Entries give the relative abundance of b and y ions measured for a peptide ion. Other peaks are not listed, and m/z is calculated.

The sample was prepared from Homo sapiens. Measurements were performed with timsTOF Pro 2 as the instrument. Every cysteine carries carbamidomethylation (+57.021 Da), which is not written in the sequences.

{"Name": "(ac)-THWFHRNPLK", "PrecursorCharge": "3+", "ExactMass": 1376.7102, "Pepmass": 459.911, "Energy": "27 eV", "peaks": [[357.2496,0.733,"y(3)+"],[456.2641,0.886,"y(7)++"],[467.2037,0.791,"b(3)+"],[511.2412,0.943,"b(7)++"],[549.3038,1.000,"y(8)++"],[559.7676,0.762,"b(8)++"],[614.2722,0.829,"b(4)+"],[617.8333,0.933,"y(9)++"],[627.3937,0.771,"y(5)+"],[764.4526,0.390,"y(6)+"],[907.4322,0.524,"b(6)+"],[911.5210,0.362,"y(7)+"],[1021.4751,0.810,"b(7)+"],[1097.6003,0.333,"y(8)+"]]}

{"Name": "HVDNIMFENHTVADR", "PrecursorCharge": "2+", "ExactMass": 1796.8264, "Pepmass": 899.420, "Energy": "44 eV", "peaks": [[237.1346,0.462,"b(2)+"],[352.1616,0.387,"b(3)+"],[466.2045,0.915,"b(4)+"],[561.2991,0.840,"y(5)+"],[579.2885,1.000,"b(5)+"],[698.3580,0.509,"y(6)+"],[710.3290,0.717,"b(6)+"],[812.4009,0.764,"y(7)+"],[857.3975,0.698,"b(7)+"],[941.4435,0.245,"y(8)+"],[986.4400,0.528,"b(8)+"],[1088.5120,0.406,"y(9)+"],[1100.4829,0.736,"b(9)+"],[1219.5525,0.236,"y(10)+"],[1237.5419,0.396,"b(10)+"],[1332.6365,0.604,"y(11)+"],[1561.7064,0.425,"y(13)+"],[1623.7220,0.085,"b(14)+"]]}

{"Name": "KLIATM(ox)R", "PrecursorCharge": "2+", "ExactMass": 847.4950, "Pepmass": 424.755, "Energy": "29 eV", "peaks": [[242.1863,0.088,"b(2)+"],[355.2704,0.497,"b(3)+"],[494.2391,0.618,"y(4)+"],[607.3232,1.000,"y(5)+"],[720.4073,0.515,"y(6)+"]]}

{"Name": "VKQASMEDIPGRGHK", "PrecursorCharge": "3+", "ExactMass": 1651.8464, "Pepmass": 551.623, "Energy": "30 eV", "peaks": [[228.1707,0.226,"b(2)+"],[326.1879,0.243,"y(6)++"],[341.1932,0.180,"y(3)+"],[356.2292,0.212,"b(3)+"],[382.7299,0.229,"y(7)++"],[427.2664,0.394,"b(4)+"],[445.2078,0.255,"b(8)++"],[504.7647,0.219,"y(9)++"],[554.3157,0.146,"y(5)+"],[570.2849,0.100,"y(10)++"],[613.8010,0.282,"y(11)++"],[645.3389,0.178,"b(6)+"],[649.3195,0.586,"y(12)++"],[651.3685,1.000,"y(6)+"],[713.3488,0.501,"y(13)++"],[753.8777,0.224,"b(14)++"],[764.4526,0.071,"y(7)+"],[774.3815,0.046,"b(7)+"],[777.3963,0.224,"y(14)++"],[879.4796,0.136,"y(8)+"],[889.4084,0.385,"b(8)+"],[1002.4924,0.029,"b(9)+"],[1008.5221,0.095,"y(9)+"],[1139.5626,0.063,"y(10)+"],[1226.5946,0.209,"y(11)+"],[1297.6317,0.144,"y(12)+"]]}

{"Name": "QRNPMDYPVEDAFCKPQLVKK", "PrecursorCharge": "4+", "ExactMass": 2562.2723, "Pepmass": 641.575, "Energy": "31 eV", "peaks": [[248.6350,0.479,"b(4)++"],[275.2078,0.319,"y(2)+"],[285.1670,0.291,"b(2)+"],[371.6687,0.591,"b(6)++"],[399.2099,0.338,"b(3)+"],[420.7869,0.333,"y(7)++"],[487.3603,0.362,"y(4)+"],[500.8022,0.338,"y(8)++"],[501.7267,1.000,"b(8)++"],[574.3364,0.305,"y(9)++"],[609.8550,0.437,"y(10)++"],[615.4188,0.042,"y(5)+"],[615.7822,0.301,"b(10)++"],[627.3032,0.390,"b(5)+"],[667.3685,0.615,"y(11)++"],[712.4716,0.193,"y(6)+"],[731.8898,0.338,"y(12)++"],[742.3301,0.446,"b(6)+"],[781.4240,0.230,"y(13)++"],[829.9504,0.765,"y(14)++"],[840.5665,0.301,"y(7)+"],[905.3934,0.605,"b(7)+"],[911.4820,0.282,"y(15)++"],[968.9955,0.352,"y(16)++"],[1000.5972,0.296,"y(8)+"],[1101.5146,0.117,"b(9)+"],[1218.7028,0.178,"y(10)+"],[1333.7296,0.164,"y(11)+"]]}

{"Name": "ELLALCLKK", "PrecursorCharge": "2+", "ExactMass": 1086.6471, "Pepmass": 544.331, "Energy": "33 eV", "peaks": [[243.1339,0.453,"b(2)+"],[275.2078,0.294,"y(2)+"],[356.2180,0.612,"b(3)+"],[388.2918,0.355,"y(3)+"],[427.2551,0.201,"b(4)+"],[540.3392,0.266,"b(5)+"],[548.3225,0.313,"y(4)+"],[661.4066,0.519,"y(5)+"],[732.4437,1.000,"y(6)+"],[845.5277,0.813,"y(7)+"],[941.5488,0.276,"b(8)+"],[958.6118,0.327,"y(8)+"]]}

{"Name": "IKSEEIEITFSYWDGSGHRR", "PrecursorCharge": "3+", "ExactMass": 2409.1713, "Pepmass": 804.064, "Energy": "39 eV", "peaks": [[242.1863,0.432,"b(2)+"],[335.1806,0.631,"y(6)++"],[458.2609,0.443,"b(4)+"],[587.3035,0.324,"b(5)+"],[612.3325,0.278,"y(5)+"],[669.3539,0.403,"y(6)+"],[684.3156,0.545,"y(11)++"],[734.8395,0.483,"y(12)++"],[829.4302,0.398,"b(7)+"],[855.9028,0.449,"y(14)++"],[912.4448,0.256,"y(15)++"],[976.9661,0.460,"y(16)++"],[1041.4874,0.330,"y(17)++"],[1085.0034,1.000,"y(18)++"],[1118.5371,0.409,"b(19)++"],[1440.7257,0.148,"b(12)+"]]}

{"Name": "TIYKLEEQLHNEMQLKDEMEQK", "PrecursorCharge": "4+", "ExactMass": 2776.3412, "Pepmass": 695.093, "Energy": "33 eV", "peaks": [[275.1714,0.170,"y(2)+"],[454.2131,0.615,"y(7)++"],[510.7552,0.401,"y(8)++"],[535.2545,0.341,"y(4)+"],[619.3813,0.330,"b(5)+"],[628.3377,0.489,"b(10)++"],[664.2971,0.319,"y(5)+"],[704.8260,0.352,"y(11)++"],[748.4240,0.313,"b(6)+"],[749.8804,0.352,"b(12)++"],[761.8474,0.687,"y(12)++"],[779.3240,0.330,"y(6)+"],[815.4007,0.797,"b(13)++"],[830.3769,0.478,"y(13)++"],[877.4666,0.319,"b(7)+"],[879.4300,0.445,"b(14)++"],[886.9189,0.544,"y(14)++"],[907.4189,0.286,"y(7)+"],[935.9720,0.450,"b(15)++"],[950.9482,0.236,"y(15)++"],[1005.5251,1.000,"b(8)+"],[1020.5031,0.390,"y(8)+"],[1079.9908,0.291,"y(17)++"]]}

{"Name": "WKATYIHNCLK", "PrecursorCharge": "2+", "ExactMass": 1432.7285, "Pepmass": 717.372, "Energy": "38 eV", "peaks": [[260.1969,0.560,"y(2)+"],[315.1815,1.000,"b(2)+"],[386.2187,0.333,"b(3)+"],[487.2664,0.640,"b(4)+"],[534.2704,0.887,"y(4)+"],[650.3297,0.420,"b(5)+"],[671.3293,0.300,"y(5)+"],[763.4138,0.626,"b(6)+"],[784.4134,0.793,"y(6)+"],[900.4727,0.253,"b(7)+"],[947.4767,0.780,"y(7)+"],[1048.5244,0.267,"y(8)+"],[1119.5615,0.360,"y(9)+"],[1247.6565,0.213,"y(10)+"],[1287.6302,0.287,"b(10)+"]]}

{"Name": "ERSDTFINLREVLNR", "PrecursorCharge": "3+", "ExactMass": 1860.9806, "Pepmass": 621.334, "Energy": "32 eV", "peaks": [[286.1510,0.834,"b(2)+"],[450.2747,0.519,"y(7)++"],[482.2302,0.465,"b(8)++"],[488.2100,0.203,"b(4)+"],[507.2962,0.754,"y(8)++"],[563.8382,0.524,"y(9)++"],[589.2576,0.364,"b(5)+"],[630.3569,0.283,"y(5)+"],[687.8962,0.406,"y(11)++"],[736.3260,1.000,"b(6)+"],[787.4203,0.380,"b(13)++"],[788.9257,0.396,"y(13)++"],[849.4101,0.203,"b(7)+"],[963.4531,0.257,"b(8)+"]]}

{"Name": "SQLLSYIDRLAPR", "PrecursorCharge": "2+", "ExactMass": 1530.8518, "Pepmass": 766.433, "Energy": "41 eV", "peaks": [[216.0979,1.000,"b(2)+"],[329.1819,0.687,"b(3)+"],[456.2929,0.291,"y(4)+"],[612.3940,0.769,"y(5)+"],[920.4724,0.433,"b(8)+"],[1076.5735,0.492,"b(9)+"],[1090.6003,0.776,"y(9)+"],[1260.6947,0.381,"b(11)+"]]}

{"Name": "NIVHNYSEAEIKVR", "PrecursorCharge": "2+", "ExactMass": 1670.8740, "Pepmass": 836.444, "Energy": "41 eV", "peaks": [[464.2616,0.907,"b(4)+"],[515.3664,1.000,"y(4)+"],[715.4461,0.387,"y(6)+"],[828.3999,0.280,"b(7)+"],[1028.4796,0.480,"b(9)+"],[1094.5841,0.120,"y(9)+"],[1157.5222,0.693,"b(10)+"],[1208.6270,0.733,"y(10)+"],[1270.6062,0.413,"b(11)+"],[1345.6859,0.840,"y(11)+"],[1444.7543,0.680,"y(12)+"]]}